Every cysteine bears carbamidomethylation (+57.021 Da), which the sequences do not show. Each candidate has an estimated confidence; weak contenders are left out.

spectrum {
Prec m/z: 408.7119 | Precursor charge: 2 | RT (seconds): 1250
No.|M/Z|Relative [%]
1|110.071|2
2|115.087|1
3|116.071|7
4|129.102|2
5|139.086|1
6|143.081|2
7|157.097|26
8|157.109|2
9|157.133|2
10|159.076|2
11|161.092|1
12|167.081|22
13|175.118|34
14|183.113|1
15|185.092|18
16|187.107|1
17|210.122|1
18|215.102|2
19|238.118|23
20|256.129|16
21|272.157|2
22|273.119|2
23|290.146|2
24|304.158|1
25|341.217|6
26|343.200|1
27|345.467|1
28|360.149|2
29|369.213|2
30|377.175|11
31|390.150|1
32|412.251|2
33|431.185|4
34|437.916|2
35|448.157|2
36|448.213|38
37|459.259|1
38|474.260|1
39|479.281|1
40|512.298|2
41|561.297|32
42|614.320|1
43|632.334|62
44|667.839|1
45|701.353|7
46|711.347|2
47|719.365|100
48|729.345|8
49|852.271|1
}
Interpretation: PSALASDR
Confidence: almost certain
PTMs: none
Calculated monoisotopic mass: 815.4137 Da
Error: -5.5 ppm
Bond coverage: 7 of 7
Protein: DDB1- and CUL4-associated factor 4 (DCAF4, Q8WV16)
Protein positions: 166-173
Observed mass: 815.409 Da
Annotation:
| m/z | ion |
|---|---|
| 175.118 | y1 +R |
| 290.146 | y2 +D |
| 377.175 | y3 +S |
| 448.213 | y4 +A |
| 561.297 | y5 +L |
| 632.334 | y6 +A |
| 719.365 | y7 +S |
| 185.092 | b2 +PS |
| 256.129 | b3 +A |
| 369.213 | b4 +L |
| 157.109 | y1-H2O |
| 273.119 | y2-NH3 |
| 360.149 | y3-NH3 |
| 431.185 | y4-NH3 |
| 614.320 | y6-H2O |
| 701.353 | y7-H2O |
| 167.081 | b2-H2O |
| 238.118 | b3-H2O |
| 157.097 | a2 |
| 341.217 | a4 |
| 159.076 | internal SA |
| 272.157 | internal SAL |

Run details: Species of origin: Homo sapiens. Precursors were fragmented using HCD.